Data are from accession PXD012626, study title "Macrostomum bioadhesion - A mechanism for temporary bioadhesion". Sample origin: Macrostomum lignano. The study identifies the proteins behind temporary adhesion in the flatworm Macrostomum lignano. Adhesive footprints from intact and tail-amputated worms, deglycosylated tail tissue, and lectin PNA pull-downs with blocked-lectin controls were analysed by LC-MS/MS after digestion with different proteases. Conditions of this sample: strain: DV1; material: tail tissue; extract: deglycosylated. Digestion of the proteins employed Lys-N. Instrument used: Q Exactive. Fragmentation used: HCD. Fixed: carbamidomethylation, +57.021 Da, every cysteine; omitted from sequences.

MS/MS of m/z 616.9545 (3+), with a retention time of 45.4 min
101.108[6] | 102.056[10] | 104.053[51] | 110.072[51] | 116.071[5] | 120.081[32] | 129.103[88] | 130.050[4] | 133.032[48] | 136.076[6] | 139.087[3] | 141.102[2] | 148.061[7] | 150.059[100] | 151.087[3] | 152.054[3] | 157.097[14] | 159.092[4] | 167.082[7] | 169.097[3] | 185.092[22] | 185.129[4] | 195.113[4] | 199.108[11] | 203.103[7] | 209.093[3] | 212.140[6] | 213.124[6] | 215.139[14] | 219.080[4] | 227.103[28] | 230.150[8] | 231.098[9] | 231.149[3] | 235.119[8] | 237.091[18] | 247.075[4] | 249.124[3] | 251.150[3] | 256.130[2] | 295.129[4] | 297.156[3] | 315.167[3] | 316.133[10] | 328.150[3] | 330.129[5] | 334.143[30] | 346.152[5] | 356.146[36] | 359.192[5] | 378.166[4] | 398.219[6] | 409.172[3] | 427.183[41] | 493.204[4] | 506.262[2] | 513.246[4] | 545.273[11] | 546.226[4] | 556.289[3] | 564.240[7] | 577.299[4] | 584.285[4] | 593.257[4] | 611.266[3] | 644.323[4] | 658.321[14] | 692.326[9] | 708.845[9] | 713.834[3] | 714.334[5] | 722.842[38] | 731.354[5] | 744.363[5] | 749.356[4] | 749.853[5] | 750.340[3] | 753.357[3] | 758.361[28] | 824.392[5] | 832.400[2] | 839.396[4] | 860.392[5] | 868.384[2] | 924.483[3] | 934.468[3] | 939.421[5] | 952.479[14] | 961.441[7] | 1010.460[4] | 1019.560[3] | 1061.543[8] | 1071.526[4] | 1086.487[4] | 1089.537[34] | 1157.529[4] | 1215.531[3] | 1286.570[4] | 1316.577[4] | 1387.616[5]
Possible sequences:
1) KTEFADFLHPEEAPSM	99%
PTMs: none
Formula: C83H121N19O27S
Calculated mass: 1847.8400 Da
Error: +0.9 ppm
Cleavages seen: 13 of 15
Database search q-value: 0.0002
Precursor neutral mass: 1847.842 Da
Order not fixed by the main ion series: K1-T2, P10-E11
What each peak is:
  150.059 y1
  104.053 immonium M
  110.072 immonium H
  427.183 internal PEEA
  722.842 b12(2+)
  356.146 internal PEE
  1089.537 b9
  120.081 immonium F
  334.143 y3
  227.103 internal PE
  758.361 b13(2+)
  185.092 internal PS
  237.091 y2
  952.479 b8
  658.321 b11(2+)
  157.097 internal PS-CO
  545.273 b9(2+)
  199.108 internal PE-CO
  316.133 y3-H2O
  102.056 immonium E
  692.326 b6
  231.098 internal TE
  230.150 b2
  1061.543 a9
  235.119 internal HP
  203.103 internal TE-CO
  167.082 internal PS-H2O
  213.124 b2-NH3
  212.140 b2-H2O
  101.108 a1
  398.219 internal FLH
  749.853 b13-NH3(2+)
  714.334 b12-NH3(2+)
  330.129 internal EEA
  359.192 b3
  513.246 internal DFLH
  749.356 b13-H2O(2+)
  1010.460 y9
  1157.529 y10
  493.204 internal HPEE
  1071.526 b9-H2O
  219.080 y2-H2O
  577.299 b5
  378.166 internal TEF
  839.396 b7
  169.097 internal AP
  251.150 internal LH
  713.834 b12-H2O(2+)
  934.468 b8-H2O
  924.483 a8
  209.093 internal PE-H2O
  611.266 internal PEEAPS
  506.262 b4
  141.102 internal AP-CO
  256.130 internal APS